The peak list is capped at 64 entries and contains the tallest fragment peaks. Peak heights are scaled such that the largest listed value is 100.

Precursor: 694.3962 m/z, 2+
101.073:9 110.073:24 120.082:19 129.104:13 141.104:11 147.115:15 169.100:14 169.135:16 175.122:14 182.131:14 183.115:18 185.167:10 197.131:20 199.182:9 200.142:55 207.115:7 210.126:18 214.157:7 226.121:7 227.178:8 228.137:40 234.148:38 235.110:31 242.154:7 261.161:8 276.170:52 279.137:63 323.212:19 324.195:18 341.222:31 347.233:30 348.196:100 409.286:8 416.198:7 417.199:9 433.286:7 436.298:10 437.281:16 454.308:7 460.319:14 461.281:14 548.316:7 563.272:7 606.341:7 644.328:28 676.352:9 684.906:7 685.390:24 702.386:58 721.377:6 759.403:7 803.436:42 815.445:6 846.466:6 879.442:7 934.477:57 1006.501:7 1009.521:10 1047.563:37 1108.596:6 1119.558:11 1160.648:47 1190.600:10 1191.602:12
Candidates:
* QVLLMTPITDTR [99%]
Mods: none | Monoisotopic mass: 1386.7541 Da | Share of listed intensity explained: 45% | Bond coverage: 7 of 11 | Precursor neutral mass: 1386.778 Da
What each peak is:
101.073 9 a1
110.073 24 ?
120.082 19 ?
129.104 13 ?
141.104 11 ?
147.115 15 ?
169.100 14 ?
169.135 16 ?
175.122 14 y1
182.131 14 ?
183.115 18 ?
185.167 10 ?
197.131 20 ?
199.182 9 LL-CO internal
200.142 55 a2
207.115 7 ?
210.126 18 b2-H2O
214.157 7 ?
226.121 7 ?
227.178 8 LL internal
228.137 40 b2
234.148 38 ?
235.110 31 ?
242.154 7 ?
261.161 8 ?
276.170 52 y2
279.137 63 ?
323.212 19 b3-H2O
324.195 18 b3-NH3
341.222 31 b3
347.233 30 ?
348.196 100 ?
409.286 8 ?
416.198 7 ?
417.199 9 ?
433.286 7 ?
436.298 10 b4-H2O
437.281 16 b4-NH3
454.308 7 b4
460.319 14 ?
461.281 14 ?
548.316 7 ?
563.272 7 ?
606.341 7 ?
644.328 28 ?
676.352 9 ?
684.906 7 ?
685.390 24 p-H2O++
702.386 58 y6
721.377 6 ?
759.403 7 ?
803.436 42 y7
815.445 6 ?
846.466 6 ?
879.442 7 ?
934.477 57 y8
1006.501 7 ?
1009.521 10 ?
1047.563 37 y9
1108.596 6 ?
1119.558 11 ?
1160.648 47 y10
1190.600 10 ?
1191.602 12 ?

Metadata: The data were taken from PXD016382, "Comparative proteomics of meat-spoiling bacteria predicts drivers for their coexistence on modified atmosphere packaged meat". Cleavage enzyme: trypsin. MS instrument: Q Exactive HF-X | fragmentation: HCD.